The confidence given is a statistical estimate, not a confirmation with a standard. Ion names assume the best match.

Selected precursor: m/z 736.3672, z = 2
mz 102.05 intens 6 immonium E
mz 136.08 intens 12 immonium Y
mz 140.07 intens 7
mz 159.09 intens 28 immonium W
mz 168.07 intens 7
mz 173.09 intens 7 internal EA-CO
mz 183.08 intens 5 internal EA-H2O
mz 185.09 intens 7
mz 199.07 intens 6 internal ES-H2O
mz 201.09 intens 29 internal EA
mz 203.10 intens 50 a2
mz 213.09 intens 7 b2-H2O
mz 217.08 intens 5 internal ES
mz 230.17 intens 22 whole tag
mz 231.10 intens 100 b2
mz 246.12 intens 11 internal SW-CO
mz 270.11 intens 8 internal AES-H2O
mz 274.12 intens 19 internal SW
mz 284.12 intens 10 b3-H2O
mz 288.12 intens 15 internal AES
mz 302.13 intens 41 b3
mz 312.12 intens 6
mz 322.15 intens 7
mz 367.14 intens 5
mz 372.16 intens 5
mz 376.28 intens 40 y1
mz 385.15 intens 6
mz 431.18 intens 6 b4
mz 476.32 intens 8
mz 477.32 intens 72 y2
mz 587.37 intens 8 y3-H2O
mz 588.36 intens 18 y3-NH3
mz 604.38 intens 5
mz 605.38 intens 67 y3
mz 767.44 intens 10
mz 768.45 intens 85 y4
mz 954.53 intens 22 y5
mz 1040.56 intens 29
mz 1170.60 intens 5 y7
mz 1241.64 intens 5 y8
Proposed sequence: TEAESWYQTK(+229.16)
Assignment confidence: secure, 99%
Other contenders: none in contention
Mods: a TMT 6/10/11-plex tag on K10; Formula: C63[13C]4H99N14[15N]O22; Precursor mass error: +0.3 ppm; Explained intensity: 88%; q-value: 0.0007; Protein: Keratin, type II cytoskeletal 5 (KRT5, P13647); Taxon: Homo sapiens; Order taken from the database: T1-E2

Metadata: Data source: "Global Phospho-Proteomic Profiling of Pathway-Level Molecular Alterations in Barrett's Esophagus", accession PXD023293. Derived from Homo sapiens. Conditions of this sample: material: esophageal biopsy; multiplexed: Barrett's esophagus, paired adjacent normal and non-Barrett's control biopsies. Protein digestion was performed with trypsin. Note that the instrument was Q Exactive HF-X. Multiply charged fragments may be listed at their singly charged m/z, since the data were charge-deconvoluted.